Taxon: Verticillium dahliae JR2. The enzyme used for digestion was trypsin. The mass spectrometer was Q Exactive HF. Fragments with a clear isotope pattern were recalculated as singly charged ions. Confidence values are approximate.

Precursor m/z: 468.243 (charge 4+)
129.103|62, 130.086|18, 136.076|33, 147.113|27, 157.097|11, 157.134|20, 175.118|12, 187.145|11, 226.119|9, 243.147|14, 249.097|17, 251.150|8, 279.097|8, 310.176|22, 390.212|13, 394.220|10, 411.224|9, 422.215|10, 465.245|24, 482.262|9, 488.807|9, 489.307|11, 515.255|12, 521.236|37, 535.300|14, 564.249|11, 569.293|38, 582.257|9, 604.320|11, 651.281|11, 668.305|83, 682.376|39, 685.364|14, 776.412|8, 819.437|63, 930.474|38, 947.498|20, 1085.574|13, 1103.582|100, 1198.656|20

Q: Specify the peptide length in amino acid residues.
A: A total of 16 residues.

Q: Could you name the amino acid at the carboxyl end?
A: Lysine, symbol K.

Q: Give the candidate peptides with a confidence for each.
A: NKYDFVGVQHLSATYK
Probability: 0.99

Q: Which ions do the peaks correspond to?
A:
  147.113 y1+
  310.176 y2+
  411.224 y3+
  482.262 y4+
  569.293 y5+
  682.376 y6+
  819.437 y7+
  947.498 y8+
  1103.582 y10+
  243.147 b2+
  521.236 b4+
  668.305 b5+
  129.103 y1-H2O+
  130.086 y1-NH3+
  930.474 y8-NH3+
  465.245 y8-H2O++
  1085.574 y10-H2O+
  226.119 b2-NH3+
  651.281 b5-NH3+
  157.097 int. VG
  251.150 int. HL
  279.097 int. YD
  422.215 int. GVQH
  136.076 imm Y